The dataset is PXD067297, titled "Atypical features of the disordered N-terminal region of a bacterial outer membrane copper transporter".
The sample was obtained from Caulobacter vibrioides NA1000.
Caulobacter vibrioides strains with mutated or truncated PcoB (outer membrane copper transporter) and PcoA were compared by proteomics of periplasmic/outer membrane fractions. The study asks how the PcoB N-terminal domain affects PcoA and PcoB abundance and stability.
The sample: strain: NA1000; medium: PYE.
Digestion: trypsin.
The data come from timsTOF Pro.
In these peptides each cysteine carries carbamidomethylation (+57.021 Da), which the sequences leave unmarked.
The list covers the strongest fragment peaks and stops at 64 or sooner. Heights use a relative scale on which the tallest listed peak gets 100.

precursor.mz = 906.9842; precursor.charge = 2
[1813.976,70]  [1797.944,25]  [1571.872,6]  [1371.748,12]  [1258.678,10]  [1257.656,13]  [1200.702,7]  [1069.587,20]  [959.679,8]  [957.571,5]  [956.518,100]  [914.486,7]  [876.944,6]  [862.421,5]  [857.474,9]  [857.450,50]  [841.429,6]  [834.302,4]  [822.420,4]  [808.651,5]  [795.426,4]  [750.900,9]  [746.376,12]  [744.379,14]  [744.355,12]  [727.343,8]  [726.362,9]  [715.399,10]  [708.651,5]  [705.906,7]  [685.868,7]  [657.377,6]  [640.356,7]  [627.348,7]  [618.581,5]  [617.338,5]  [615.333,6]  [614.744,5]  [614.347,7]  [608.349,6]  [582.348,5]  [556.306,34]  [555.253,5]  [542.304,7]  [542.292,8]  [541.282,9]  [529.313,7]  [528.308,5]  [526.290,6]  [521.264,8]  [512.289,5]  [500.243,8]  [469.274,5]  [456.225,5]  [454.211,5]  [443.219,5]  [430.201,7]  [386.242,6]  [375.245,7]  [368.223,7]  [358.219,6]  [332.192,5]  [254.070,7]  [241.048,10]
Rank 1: SGVAQLGMIPIENSIAGR (prob. 90%)
PTMs: none
Chemical formula: C77H133N23O25S
Theoretical neutral mass: 1811.9564 Da
Precursor error: -1.4 ppm
Explained intensity: 41%
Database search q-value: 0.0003
Protein match: prephenate dehydratase (CCNA_03028, A0A0H3CAK0)
Position in protein: 45-62
Precursor neutral mass: 1811.954 Da
Order taken from the database: S1-Q5, G7-M8, P10-I11, N13-R18
Ions assigned: 443.219 = b(5), 526.290 = y(10)-H2O²⁺, 528.308 = a(6), 556.306 = b(6), 617.338 = y(6), 685.868 = y(13)²⁺, 726.362 = b(8)-H2O, 727.343 = b(8)-NH3, 744.379 = b(8), 746.376 = y(7), 857.450 = b(9), 956.518 = y(9), 1069.587 = y(10), 1257.656 = y(12)